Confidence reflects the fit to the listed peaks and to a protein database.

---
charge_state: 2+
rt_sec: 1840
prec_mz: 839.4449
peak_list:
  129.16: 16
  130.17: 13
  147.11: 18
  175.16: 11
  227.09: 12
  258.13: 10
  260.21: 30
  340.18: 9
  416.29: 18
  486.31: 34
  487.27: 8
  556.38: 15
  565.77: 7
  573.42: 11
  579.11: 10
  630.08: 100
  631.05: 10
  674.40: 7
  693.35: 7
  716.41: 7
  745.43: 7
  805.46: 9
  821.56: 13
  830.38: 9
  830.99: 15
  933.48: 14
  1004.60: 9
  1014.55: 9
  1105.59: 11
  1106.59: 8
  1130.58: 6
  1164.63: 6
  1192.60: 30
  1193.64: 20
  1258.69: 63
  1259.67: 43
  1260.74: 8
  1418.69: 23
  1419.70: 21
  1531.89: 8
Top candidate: AREAYTLQATSPEIK
Probability correct: 99%
Mods: none
Calculated mass: 1676.8733 Da
Cleavages seen: 7 of 14
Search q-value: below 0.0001
Protein match: Rho guanine nucleotide exchange factor 40 (ARHGEF40, Q8TER5)
Observed mass: 1676.875 Da
Peak annotations: 129.16 -> y1-H2O | 147.11 -> y1 | 260.21 -> y2 | 340.18 -> b3-NH3 | 486.31 -> y4 | 487.27 -> y4 isotope | 556.38 -> y5-NH3 | 573.42 -> y5 | 745.43 -> y7 | 805.46 -> b7 | 830.38 -> parent-H2O²⁺ | 933.48 -> b8 | 1004.60 -> b9 | 1105.59 -> b10 | 1106.59 -> b10 isotope | 1164.63 -> a11 | 1192.60 -> b11 | 1193.64 -> b11 isotope | 1418.69 -> b13 | 1419.70 -> b13 isotope | 1531.89 -> b14

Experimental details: Material from Homo sapiens was analysed. Recorded for this sample: strain: HEK; material: cell lysate; extract: GFP-Trap immunoprecipitation, on-bead trypsin/LysC digest; time: 2 days after transfection. The sample was digested using trypsin. Data were collected with HCD fragmentation on Orbitrap Fusion. MS2 resolution: low (0.5 m/z tolerance).